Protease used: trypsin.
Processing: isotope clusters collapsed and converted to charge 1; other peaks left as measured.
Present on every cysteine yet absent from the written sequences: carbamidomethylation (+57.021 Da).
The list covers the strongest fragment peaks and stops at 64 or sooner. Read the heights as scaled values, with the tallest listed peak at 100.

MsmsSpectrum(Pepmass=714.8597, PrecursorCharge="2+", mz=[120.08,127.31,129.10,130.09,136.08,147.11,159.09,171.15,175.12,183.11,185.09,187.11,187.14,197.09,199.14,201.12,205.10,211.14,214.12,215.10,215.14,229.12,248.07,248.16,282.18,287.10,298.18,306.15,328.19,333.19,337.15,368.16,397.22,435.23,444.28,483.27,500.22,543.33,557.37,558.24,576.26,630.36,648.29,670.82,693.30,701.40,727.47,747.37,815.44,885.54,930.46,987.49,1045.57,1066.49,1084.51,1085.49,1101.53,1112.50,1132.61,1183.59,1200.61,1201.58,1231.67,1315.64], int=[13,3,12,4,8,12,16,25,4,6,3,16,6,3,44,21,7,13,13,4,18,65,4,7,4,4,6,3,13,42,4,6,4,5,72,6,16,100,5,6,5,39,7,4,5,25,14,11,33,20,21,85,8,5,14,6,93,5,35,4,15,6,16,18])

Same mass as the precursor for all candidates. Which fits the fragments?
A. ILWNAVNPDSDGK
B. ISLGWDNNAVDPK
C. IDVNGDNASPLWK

Option: C; peptide: IDVNGDNASPLWK. Matches among the b and y ions: 2 for A, 3 for B and 13 for C.

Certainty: 0.99
Peak assignments:
y4 543.33
y10 1101.53
y9 987.49
b2 229.12
y2 333.19
y5 630.36
y7 815.44
y6 701.40
a2 201.12
y8 930.46
y12 1315.64
immonium W 159.09
DV-CO internal 187.11
y11 1200.61
y10-NH3 1084.51
VN internal 214.12
PL internal 211.14
b3 328.19
y1 147.11
y1-H2O 129.10
SPL internal 298.18
DV internal 215.10
y11-NH3 1183.59
NGD internal 287.10
y1-NH3 130.09
SP internal 185.09